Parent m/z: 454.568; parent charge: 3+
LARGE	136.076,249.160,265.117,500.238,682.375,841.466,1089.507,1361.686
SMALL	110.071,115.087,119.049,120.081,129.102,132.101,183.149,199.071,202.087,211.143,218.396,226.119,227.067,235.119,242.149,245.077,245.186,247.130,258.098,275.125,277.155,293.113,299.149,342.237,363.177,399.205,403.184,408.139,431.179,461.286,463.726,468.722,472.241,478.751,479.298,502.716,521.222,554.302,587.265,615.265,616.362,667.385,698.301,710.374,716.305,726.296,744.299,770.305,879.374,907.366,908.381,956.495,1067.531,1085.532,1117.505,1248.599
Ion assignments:
132.101 y(1) +L
245.186 y(2) +L
342.237 y(3) +P
479.298 y(4) +H
616.362 y(5) +H
841.466 y(7) +PQ
956.495 y(8) +D
478.751 y(8)^2+
1085.532 y(9) +E
1248.599 y(10) +Y
277.155 b(2) +IY
521.222 b(4) +ED
1117.505 b(9)
461.286 y(4)-H2O
1067.531 y(9)-H2O
249.160 a(2)
1089.507 a(9)
1361.686 p
183.149 internal-PL-CO
211.143 internal-PL
226.119 internal-PQ
227.067 internal-ED-H2O
235.119 internal-HP
245.077 internal-ED
247.130 internal-HH-CO
265.117 internal-YE-CO
275.125 internal-HH
293.113 internal-YE
363.177 internal-PQH
403.184 internal-QHH
408.139 internal-YED
500.238 internal-PQHH
710.374 internal-PQHHPL
110.071 Imm-H
136.076 Imm-Y
Putative IDs:
* IYEDPQHHPLL, firm, 99%
Modified residues: none
Bond coverage: 9 of 10
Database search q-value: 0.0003
Source protein: DDB1- and CUL4-associated factor 7 (DCAF7, P61962)
Observed mass: 1360.682 Da
Order taken from the database: P5-Q6

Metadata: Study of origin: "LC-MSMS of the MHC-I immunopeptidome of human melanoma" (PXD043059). Species sampled: Homo sapiens. Recorded for this sample: extract: MHC class I immunoprecipitated peptides. Digestion: none; peptides measured without protease treatment. Instrument of acquisition: orbitrap.